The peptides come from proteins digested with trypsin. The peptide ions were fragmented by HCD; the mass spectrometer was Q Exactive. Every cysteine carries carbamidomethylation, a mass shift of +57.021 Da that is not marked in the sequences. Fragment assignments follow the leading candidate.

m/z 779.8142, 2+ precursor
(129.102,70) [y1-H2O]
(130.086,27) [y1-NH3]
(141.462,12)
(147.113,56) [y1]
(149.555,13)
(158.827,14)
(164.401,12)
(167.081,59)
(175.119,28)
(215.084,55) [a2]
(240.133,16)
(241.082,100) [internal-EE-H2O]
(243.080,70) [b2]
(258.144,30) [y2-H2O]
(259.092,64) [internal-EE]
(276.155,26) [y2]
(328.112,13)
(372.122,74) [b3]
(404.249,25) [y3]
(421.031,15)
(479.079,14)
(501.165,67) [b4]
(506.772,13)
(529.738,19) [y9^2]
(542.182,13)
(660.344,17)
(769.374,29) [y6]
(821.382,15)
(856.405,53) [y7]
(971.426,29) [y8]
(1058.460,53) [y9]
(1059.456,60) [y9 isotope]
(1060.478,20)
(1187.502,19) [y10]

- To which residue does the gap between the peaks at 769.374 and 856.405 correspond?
  A difference of 87.031 is observed; it matches serine (S), residue mass 87.032.

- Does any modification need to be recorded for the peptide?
  Yes, it bears cyclisation to pyroglutamate on the N-terminus.

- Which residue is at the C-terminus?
  Lysine, symbol K.

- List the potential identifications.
  (-17.03)-QMEESDSSYDKEK - very high, 99%

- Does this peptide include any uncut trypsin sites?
  n = 1; after K11.